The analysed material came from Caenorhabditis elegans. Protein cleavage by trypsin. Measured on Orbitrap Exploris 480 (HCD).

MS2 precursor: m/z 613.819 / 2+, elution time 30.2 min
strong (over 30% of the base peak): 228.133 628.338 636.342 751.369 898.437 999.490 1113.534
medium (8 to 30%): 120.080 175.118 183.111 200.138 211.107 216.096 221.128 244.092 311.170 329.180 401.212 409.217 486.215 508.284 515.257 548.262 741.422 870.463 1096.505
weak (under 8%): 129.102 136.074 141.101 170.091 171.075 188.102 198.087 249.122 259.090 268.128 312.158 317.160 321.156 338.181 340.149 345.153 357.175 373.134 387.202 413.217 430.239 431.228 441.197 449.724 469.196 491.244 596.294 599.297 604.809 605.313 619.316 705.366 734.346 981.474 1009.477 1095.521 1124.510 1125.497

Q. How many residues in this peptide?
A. Peptide length = 10 residues.

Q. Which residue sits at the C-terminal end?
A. The residue is arginine (R).

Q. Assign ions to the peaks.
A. 175.118: y1 +R, 401.212: y3 +PE, 515.257: y4 +N, 628.338: y5 +I, 741.422: y6 +I, 870.463: y7 +E, 1113.534: y9 +NE, 228.133: b2 +IN, 357.175: b3 +E, 486.215: b4 +E, 599.297: b5 +I, 491.244: y8-H2O++, 211.107: b2-NH3, 340.149: b3-NH3, 200.138: a2, 329.180: a3, 604.809: parent-H2O++, 605.313: parent-NH3++, 373.134: NEE internal

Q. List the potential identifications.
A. INEEIINPER, probability 90%

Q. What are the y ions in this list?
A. y1, y3, y4, y5, y6, y7 and y9.

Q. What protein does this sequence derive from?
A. Matrin-type domain-containing protein (prp-9, Q22469), residues 113 to 122.

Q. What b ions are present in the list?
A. b2, b3, b4 and b5.

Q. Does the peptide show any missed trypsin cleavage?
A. No missed cleavages.